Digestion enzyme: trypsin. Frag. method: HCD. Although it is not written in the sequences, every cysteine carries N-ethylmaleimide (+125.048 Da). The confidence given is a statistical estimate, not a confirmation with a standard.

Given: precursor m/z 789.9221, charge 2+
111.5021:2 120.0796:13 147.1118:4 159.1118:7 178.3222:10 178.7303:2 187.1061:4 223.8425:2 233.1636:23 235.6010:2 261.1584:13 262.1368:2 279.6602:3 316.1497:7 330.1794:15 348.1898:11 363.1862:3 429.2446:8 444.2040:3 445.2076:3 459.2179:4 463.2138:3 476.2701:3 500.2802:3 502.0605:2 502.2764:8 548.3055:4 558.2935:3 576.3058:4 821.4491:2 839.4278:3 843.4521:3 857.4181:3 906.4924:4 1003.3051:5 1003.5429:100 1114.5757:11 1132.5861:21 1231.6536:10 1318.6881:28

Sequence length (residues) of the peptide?
Peptide length = 14 residues.

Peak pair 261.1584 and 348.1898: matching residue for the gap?
The gap amounts to 87.0314; the matching residue is serine (S) at residue mass 87.0320.

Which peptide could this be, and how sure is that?
1. FLSVEPGPYLLSEK (confidence 99%)

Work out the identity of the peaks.
120.0796: immonium F
147.1118: y1
159.1118: SV-CO internal
187.1061: SV internal
233.1636: a2
261.1584: b2
316.1497: SVE internal
330.1794: b3-H2O
348.1898: b3
363.1862: y3
429.2446: b4-H2O
476.2701: y4
502.2764: y9 2+
548.3055: a5
558.2935: b5-H2O
576.3058: b5
906.4924: y8
1003.5429: y9
1114.5757: y10-H2O
1132.5861: y10
1231.6536: y11
1318.6881: y12

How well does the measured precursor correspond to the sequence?
m/z calculated: 789.9243. Resulting error: -2.8 ppm.

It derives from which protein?
RHTO0S23e00804g1_1 (RHTO0S_23e00804g, A0A061BQ01, Rhodotorula toruloides), residues 194 to 207 (other genes whose proteins hold it: 2).

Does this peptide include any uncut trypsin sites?
No, none.

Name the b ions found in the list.
b2, b3 and b5.